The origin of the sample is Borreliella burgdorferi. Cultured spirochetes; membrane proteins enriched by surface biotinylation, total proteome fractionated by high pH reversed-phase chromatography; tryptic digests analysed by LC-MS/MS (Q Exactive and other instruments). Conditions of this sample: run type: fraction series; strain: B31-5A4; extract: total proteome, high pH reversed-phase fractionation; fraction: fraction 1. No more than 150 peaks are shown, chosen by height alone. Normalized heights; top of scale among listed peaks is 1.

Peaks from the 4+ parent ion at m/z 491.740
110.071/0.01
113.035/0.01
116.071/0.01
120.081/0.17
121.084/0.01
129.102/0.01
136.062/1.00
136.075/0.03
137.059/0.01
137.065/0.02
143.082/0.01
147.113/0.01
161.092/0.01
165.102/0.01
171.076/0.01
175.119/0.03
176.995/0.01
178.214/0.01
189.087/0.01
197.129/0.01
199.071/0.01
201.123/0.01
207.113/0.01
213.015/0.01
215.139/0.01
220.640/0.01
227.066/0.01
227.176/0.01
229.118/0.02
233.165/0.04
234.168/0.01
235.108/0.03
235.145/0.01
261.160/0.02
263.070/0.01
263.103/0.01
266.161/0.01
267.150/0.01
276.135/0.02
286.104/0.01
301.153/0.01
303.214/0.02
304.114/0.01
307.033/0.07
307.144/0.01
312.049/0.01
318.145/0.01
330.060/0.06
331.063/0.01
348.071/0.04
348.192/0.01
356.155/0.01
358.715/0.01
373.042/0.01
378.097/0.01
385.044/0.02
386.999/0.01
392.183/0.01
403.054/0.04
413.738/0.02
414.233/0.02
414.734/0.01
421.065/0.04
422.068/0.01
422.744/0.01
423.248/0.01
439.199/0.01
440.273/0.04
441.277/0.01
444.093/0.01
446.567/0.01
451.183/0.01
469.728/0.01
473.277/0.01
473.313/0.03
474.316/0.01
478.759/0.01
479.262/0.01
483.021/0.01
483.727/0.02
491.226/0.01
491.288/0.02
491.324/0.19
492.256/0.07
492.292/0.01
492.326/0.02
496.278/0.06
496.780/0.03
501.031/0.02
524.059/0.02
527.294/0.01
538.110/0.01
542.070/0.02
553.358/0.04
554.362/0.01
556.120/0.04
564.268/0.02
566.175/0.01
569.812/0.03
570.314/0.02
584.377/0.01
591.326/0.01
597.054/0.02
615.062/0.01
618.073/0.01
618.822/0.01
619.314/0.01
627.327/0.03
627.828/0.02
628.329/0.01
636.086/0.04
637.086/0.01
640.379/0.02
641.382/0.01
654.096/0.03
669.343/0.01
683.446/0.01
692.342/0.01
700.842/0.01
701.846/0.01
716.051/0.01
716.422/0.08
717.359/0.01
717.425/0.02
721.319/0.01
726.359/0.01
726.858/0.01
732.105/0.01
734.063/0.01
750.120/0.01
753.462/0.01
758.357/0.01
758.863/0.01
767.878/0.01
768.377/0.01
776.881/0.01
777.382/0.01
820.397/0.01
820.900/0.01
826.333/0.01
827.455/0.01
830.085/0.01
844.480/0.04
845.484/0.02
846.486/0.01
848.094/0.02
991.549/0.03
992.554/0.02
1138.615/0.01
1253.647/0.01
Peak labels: 110.071 [imm. H]; 120.081 [imm. F]; 121.084 [imm. F+i]; 136.075 [imm. Y]; 175.119 [y1]; 220.640 [y3^2]; 233.165 [a2]; 234.168 [a2+i]; 261.160 [b2]; 286.104 [internal STD-18]; 303.214 [y2]; 304.114 [internal STD]; 348.192 [b3]; 358.715 [y5^2]; 378.097 [internal DM[Oxidation]D]; 414.233 [y6-17^2]; 414.734 [y6-17^2+i]; 422.744 [y6^2]; 423.248 [y6^2+i]; 439.199 [internal FQY]; 440.273 [y3]; 441.277 [y3+i]; 451.183 [internal FSTD]; 496.278 [y7^2]; 496.780 [y7^2+i]; 553.358 [y4]; 554.362 [y4+i]; 564.268 [b5]; 569.812 [y8^2]; 570.314 [y8^2+i]; 627.327 [y9^2]; 627.828 [y9^2+i]; 628.329 [y9^2+2i]; 700.842 [y10^2]; 716.422 [y5]; 717.425 [y5+i]; 726.359 [y11-64^2]; 726.858 [y11-64^2+i]; 758.357 [y11^2]; 758.863 [y11^2+i]; 826.333 [b7]; 827.455 [y6-17]; 844.480 [y6]; 845.484 [y6+i]; 846.486 [y6+2i]; 991.549 [y7]; 992.554 [y7+i]; 1138.615 [y8]; 1253.647 [y9]
Proposed peptide: IFSTDM[Oxidation]DFFQYLHKR
Match probability: 99%
Also possible: none in contention
Intensity explained: 29%; Bond coverage: 13 of 14; Order taken from the database: I1-F2